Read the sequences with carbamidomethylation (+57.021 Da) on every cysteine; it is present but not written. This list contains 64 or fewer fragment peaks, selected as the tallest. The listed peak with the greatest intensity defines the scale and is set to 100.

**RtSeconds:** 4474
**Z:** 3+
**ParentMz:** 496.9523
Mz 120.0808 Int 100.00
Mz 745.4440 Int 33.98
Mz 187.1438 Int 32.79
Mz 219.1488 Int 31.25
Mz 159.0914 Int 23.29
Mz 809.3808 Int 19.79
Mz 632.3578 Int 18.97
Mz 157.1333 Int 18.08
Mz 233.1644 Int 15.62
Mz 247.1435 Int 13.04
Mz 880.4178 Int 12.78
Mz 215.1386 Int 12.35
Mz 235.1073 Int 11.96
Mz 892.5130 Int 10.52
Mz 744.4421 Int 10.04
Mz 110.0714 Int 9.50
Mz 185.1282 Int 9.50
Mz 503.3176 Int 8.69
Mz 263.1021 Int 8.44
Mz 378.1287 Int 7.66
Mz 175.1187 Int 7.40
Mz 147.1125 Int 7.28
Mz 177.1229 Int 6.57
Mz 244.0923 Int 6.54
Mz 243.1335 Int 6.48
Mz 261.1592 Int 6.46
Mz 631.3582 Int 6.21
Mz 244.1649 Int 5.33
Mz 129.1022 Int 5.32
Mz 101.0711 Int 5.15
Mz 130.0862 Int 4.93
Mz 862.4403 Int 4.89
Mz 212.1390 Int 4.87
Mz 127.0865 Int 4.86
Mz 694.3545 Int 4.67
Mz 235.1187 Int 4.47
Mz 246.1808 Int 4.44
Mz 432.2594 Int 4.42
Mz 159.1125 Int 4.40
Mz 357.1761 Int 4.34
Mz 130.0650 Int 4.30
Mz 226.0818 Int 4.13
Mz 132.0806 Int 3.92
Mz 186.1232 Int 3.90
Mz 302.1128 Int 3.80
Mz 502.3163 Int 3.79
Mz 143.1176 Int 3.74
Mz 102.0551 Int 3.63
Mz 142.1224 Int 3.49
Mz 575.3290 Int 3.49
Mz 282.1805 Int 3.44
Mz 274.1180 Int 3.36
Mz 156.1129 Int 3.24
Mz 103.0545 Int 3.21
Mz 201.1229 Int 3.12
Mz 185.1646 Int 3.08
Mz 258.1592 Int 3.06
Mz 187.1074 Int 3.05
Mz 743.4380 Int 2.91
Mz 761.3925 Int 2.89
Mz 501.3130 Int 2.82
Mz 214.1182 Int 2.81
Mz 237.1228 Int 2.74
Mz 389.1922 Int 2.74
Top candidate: TILSVLTEGPPHPK (prob. 99%)
Elemental formula: C68H113N17O20; Theoretical neutral mass: 1487.8348 Da; Mass error: +0.2 ppm; Bond coverage: 6 of 13; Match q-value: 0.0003; Protein match: ATP-citrate synthase (Bm1778, A0A0J9Y927); Protein positions: 330-343; Taxon: Brugia malayi; Neutral mass: 1487.835 Da; Stretches of unproven order: T1-I2, L3-L6, E8-G9, P10-H12
Annotated peaks: 147.1125 [y1 +K] | 244.1649 [y2 +P] | 575.3290 [y5 +PPH] | 761.3925 [y7 +EG] | 862.4403 [y8 +T] | 215.1386 [b2 +TI] | 129.1022 [y1-H2O] | 130.0862 [y1-NH3] | 187.1438 [a2] | 102.0551 [Imm-E] | 110.0714 [Imm-H]
Likely interfering peptide: LADFDWVK (2+, m/z 497.26): 185.1282 [b2] | 246.1808 [y2] | 432.2594 [y3] | 694.3545 [y5] | 809.3808 [y6] | 880.4178 [y7]

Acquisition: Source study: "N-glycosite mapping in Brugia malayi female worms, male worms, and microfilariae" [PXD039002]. Origin (species): Brugia malayi. Recorded for this sample: material: microfilariae; time: microfilariae; treatment: PNGase F deglycosylation in 18O water; extract: total tryptic peptides (no enrichment). Proteolysis: trypsin. Acquisition: HCD on Q Exactive.